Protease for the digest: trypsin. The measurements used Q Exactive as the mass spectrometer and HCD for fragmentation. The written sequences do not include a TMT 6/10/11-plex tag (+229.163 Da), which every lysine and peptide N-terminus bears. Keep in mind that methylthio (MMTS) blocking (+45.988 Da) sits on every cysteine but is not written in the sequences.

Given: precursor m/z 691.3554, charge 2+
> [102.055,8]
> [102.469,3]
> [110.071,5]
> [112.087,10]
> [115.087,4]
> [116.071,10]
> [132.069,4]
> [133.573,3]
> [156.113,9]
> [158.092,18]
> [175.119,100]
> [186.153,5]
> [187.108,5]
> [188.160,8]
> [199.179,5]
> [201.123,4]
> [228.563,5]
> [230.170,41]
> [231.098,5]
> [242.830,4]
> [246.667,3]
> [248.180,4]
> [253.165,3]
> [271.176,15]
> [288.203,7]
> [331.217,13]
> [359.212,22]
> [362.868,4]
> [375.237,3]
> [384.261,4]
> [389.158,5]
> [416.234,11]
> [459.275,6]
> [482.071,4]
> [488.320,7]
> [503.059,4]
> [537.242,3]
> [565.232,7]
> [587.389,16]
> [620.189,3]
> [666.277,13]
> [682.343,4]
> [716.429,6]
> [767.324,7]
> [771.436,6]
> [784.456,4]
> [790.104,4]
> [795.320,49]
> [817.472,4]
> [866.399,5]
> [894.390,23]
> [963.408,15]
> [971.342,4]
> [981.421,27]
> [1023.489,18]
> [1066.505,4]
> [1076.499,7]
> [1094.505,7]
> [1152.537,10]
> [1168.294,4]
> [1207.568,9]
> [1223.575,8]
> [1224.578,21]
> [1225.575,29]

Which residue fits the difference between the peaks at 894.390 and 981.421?
It works out to 87.031, which fits serine (S) (residue mass 87.032).

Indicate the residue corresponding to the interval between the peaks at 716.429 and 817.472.
They sit 101.043 apart, and that matches threonine (T) (residue mass 101.048).

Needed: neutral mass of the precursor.
1380.696 Da, i.e. (m/z − 1.00728) × 2.

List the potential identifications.
EGCTEVSLLR
Confidence: 99%

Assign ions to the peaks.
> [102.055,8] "E immonium"
> [102.469,3] "n/a"
> [110.071,5] "n/a"
> [112.087,10] "R-NH3 immonium"
> [115.087,4] "n/a"
> [116.071,10] "n/a"
> [132.069,4] "n/a"
> [133.573,3] "n/a"
> [156.113,9] "n/a"
> [158.092,18] "y1-NH3+"
> [175.119,100] "y1+"
> [186.153,5] "n/a"
> [187.108,5] "int VS"
> [188.160,8] "n/a"
> [199.179,5] "n/a"
> [201.123,4] "int SL"
> [228.563,5] "n/a"
> [230.170,41] "whole tag"
> [231.098,5] "int TE"
> [242.830,4] "n/a"
> [246.667,3] "n/a"
> [248.180,4] "n/a"
> [253.165,3] "n/a"
> [271.176,15] "y2-NH3+"
> [288.203,7] "y2+"
> [331.217,13] "a1+"
> [359.212,22] "b1+"
> [362.868,4] "n/a"
> [375.237,3] "n/a"
> [384.261,4] "y3-NH3+"
> [389.158,5] "n/a"
> [416.234,11] "b2+"
> [459.275,6] "n/a"
> [482.071,4] "n/a"
> [488.320,7] "y4+"
> [503.059,4] "n/a"
> [537.242,3] "n/a"
> [565.232,7] "b3+"
> [587.389,16] "y5+"
> [620.189,3] "n/a"
> [666.277,13] "b4+"
> [682.343,4] "precursor-H2O++"
> [716.429,6] "y6+"
> [767.324,7] "a5+"
> [771.436,6] "n/a"
> [784.456,4] "n/a"
> [790.104,4] "n/a"
> [795.320,49] "b5+"
> [817.472,4] "y7+"
> [866.399,5] "a6+"
> [894.390,23] "b6+"
> [963.408,15] "b7-H2O+"
> [971.342,4] "n/a"
> [981.421,27] "b7+"
> [1023.489,18] "y9+"
> [1066.505,4] "a8+"
> [1076.499,7] "b8-H2O+"
> [1094.505,7] "b8+"
> [1152.537,10] "n/a"
> [1168.294,4] "n/a"
> [1207.568,9] "n/a"
> [1223.575,8] "n/a"
> [1224.578,21] "n/a"
> [1225.575,29] "n/a"

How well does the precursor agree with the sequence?
With a calculated m/z of 691.3545, the error comes to +1.3 ppm.

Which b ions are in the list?
b1, b2, b3, b4, b5, b6, b7 and b8.

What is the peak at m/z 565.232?
The ion observed at m/z 565.232 is b3+. It represents the first 3 residues (EGC), charge 1+.

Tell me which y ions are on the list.
y1, y2, y4, y5, y6, y7 and y9.